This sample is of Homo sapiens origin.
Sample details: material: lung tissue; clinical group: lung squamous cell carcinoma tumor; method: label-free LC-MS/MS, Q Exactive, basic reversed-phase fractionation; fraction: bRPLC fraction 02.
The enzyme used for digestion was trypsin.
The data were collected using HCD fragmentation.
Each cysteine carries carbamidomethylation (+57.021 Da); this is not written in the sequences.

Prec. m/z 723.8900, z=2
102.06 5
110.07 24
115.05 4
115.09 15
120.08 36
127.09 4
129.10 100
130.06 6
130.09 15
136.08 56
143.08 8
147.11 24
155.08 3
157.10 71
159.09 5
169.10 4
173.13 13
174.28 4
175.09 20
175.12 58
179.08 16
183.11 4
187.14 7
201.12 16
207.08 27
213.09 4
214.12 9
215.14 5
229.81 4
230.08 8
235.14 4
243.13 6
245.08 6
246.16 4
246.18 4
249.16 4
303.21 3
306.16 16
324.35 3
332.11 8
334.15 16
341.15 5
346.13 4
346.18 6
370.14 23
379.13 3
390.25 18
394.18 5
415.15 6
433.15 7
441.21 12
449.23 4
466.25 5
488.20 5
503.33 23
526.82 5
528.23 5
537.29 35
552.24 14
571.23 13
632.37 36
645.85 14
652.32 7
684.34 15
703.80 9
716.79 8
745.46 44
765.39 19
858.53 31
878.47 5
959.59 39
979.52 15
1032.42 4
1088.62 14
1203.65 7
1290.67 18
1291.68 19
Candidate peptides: {"[+43.0058]-LSDETLLEISKR": "90%"}
Modified residues: carbamylation on the N-terminus
Monoisotopic mass: 1445.7726 Da
Protein: Hexokinase-2 (HK2, P52789)
Taxon: Homo sapiens
Precursor neutral mass: 1445.765 Da
Order not fixed by the main ion series: none
Fragment annotation: 102.06: imm. E | 129.10: a1 | 157.10: b1 | 173.13: int IS-CO | 175.12: y1 | 183.11: int IS-H2O | 187.14: int TL-CO | 201.12: int IS | 215.14: int TL | 243.13: int LE | 245.08: int DE | 303.21: y2 | 332.11: int SDE | 341.15: b3-H2O | 346.13: int DET | 390.25: y3 | 433.15: int SDET | 488.20: b4 | 503.33: y4 | 571.23: b5-H2O | 632.37: y5 | 645.85: y11 2+ | 745.46: y6 | 858.53: y7 | 959.59: y8 | 1088.62: y9 | 1203.65: y10 | 1290.67: y11 | 1291.68: y11 13C